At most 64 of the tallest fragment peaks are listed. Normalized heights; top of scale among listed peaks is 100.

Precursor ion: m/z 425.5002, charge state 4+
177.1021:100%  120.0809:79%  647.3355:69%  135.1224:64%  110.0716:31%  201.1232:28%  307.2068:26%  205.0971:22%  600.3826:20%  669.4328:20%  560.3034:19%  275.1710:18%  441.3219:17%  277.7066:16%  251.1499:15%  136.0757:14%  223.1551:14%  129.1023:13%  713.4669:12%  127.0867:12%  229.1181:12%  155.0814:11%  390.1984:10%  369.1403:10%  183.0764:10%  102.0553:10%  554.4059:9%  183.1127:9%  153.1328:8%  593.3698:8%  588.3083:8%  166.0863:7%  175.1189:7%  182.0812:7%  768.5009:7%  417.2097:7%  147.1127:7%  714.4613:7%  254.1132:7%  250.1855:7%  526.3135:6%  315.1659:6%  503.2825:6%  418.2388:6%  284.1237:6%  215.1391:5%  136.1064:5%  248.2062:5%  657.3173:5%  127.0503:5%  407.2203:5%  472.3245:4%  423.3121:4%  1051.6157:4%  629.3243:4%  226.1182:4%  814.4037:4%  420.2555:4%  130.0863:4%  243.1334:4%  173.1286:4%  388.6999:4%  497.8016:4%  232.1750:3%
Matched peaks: y1-H2O 135.1224; a2 201.1232; y3 307.2068; y6 669.4328; y4 441.3219; y5 2+ 277.7066; b2 229.1181; E immonium 102.0553; y5 554.4059; y1 153.1328; y11 2+ 593.3698; y7 768.5009; y2 250.1855; y10 2+ 526.3135; int(K(+6)GPE) 418.2388; int(GPE) 284.1237; y1-NH3 136.1064; y4-H2O 423.3121; y10 1051.6157; int(GDIK(+6)) 420.2555; y9 2+ 497.8016; y2-H2O 232.1750
What it could be:
#1 VEGDIK(+6)GPEVDIK(+6)GPK(+6) | 0.50
#2 VEGDLK(+6)GPEVDIK(+6)GPK(+6) | 0.50
Mass alone cannot separate the I and L versions.
Neutral mass: 1697.972 Da

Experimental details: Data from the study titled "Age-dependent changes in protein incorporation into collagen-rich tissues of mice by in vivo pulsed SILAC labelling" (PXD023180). Sample: Mus musculus. Recorded for this sample: treatment: pulsed SILAC heavy lysine diet. Digestion protease: trypsin. The fragmentation method was HCD.